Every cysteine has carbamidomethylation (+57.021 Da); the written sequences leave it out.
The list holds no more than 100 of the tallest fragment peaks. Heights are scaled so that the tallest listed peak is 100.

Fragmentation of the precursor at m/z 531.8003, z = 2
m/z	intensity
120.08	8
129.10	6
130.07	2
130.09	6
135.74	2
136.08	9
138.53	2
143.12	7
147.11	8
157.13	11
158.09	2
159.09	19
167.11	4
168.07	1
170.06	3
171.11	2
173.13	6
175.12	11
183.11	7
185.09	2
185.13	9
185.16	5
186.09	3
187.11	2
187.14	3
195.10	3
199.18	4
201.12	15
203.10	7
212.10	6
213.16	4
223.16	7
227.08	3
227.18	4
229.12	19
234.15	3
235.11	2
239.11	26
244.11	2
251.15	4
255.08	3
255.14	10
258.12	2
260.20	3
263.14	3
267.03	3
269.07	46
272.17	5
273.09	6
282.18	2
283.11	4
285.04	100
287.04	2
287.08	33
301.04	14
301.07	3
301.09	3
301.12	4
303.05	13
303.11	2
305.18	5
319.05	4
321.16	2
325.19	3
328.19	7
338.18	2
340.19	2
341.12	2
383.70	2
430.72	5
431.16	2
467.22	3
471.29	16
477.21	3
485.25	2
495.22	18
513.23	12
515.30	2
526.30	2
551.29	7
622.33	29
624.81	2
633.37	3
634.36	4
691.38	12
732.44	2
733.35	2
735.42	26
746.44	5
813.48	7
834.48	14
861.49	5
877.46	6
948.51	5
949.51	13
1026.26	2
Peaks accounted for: [(175.12, "y1 +R"), (338.18, "y2 +Y"), (551.29, "y4 +NV"), (622.33, "y5 +A"), (735.42, "y6 +L"), (834.48, "y7 +V"), (949.51, "y8 +D"), (229.12, "b2 +LD"), (328.19, "b3 +V"), (158.09, "y1-NH3"), (321.16, "y2-NH3"), (201.12, "a2"), (136.08, "immonium Y")]
Suggested sequence: LDVLANVYR (99%)
Formula: C48H79N13O14
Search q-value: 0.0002
Source protein: Transportin-1 (TNPO1, Q92973)
Species: Homo sapiens
Measured neutral mass: 1061.586 Da
Stretches of unproven order: N6-V7

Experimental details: Biological source: Homo sapiens. Sample details: strain: SMS-CTR; material: rhabdomyosarcoma cell line; genotype: HRAS Q61K mutant; extract: multiplexed kinase inhibitor bead enrichment. For digestion, trypsin was used. Acquisition: HCD on Q Exactive HF.